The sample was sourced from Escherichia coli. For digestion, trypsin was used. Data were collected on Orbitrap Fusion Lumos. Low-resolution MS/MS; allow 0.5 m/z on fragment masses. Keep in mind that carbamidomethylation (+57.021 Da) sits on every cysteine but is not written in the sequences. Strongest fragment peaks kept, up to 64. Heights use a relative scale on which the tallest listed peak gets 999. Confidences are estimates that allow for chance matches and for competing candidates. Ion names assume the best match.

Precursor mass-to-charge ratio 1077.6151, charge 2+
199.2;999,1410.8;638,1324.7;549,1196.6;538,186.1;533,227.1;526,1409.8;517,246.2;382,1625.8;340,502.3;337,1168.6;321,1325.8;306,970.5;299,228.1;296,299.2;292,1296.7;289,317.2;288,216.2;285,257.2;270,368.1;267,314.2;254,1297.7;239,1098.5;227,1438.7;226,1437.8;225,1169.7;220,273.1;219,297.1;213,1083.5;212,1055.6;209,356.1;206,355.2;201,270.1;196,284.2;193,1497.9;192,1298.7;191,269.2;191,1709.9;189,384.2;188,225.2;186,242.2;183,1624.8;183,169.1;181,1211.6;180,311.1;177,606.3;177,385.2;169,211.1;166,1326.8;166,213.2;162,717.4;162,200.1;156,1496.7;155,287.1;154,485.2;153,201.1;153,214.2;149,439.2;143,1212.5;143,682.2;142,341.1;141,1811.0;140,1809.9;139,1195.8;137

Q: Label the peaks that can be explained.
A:
  199.2 a2
  227.1 b2
  246.2 y2
  284.2 b3
  299.2 y3-H2O
  317.2 y3
  384.2 a4
  485.2 y5-NH3 or a5
  502.3 y5
  682.2 b7-NH3
  717.4 y7
  970.5 b9
  1055.6 a10
  1083.5 b10
  1196.6 b11
  1324.7 b12
  1325.8 b12 isotope
  1437.8 b13
  1438.7 y13-NH3
  1709.9 b16

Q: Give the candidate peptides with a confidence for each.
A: LLGQTSVDRLLQLSQGQAVK
P(correct): 99%